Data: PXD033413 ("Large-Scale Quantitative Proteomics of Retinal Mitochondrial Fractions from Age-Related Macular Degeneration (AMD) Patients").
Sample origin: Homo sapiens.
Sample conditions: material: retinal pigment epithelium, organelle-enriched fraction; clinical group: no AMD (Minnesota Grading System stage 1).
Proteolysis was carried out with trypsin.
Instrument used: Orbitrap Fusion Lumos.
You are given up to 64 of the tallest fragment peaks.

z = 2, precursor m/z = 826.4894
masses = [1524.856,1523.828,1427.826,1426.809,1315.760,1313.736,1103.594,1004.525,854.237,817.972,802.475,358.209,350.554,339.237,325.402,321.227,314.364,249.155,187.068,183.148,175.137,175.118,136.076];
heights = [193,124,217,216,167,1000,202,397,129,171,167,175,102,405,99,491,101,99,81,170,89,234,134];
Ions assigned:
ion	m/z
y12+	1313.74
b3-H2O+	321.23
b3+	339.24
y9+	1004.53
y1+	175.12
y13+	1426.81
y10+	1103.59
p-NH3++	817.97
y7+	802.48
Likeliest peptide: KPLPLVSDLSLVQSR
Reliability: 0.90
Error: -1.6 ppm
Share of listed intensity explained: 64%
Protein match: Protein unc-13 homolog B (UNC13B, O14795)
Protein positions: 423-437
Neutral mass: 1650.964 Da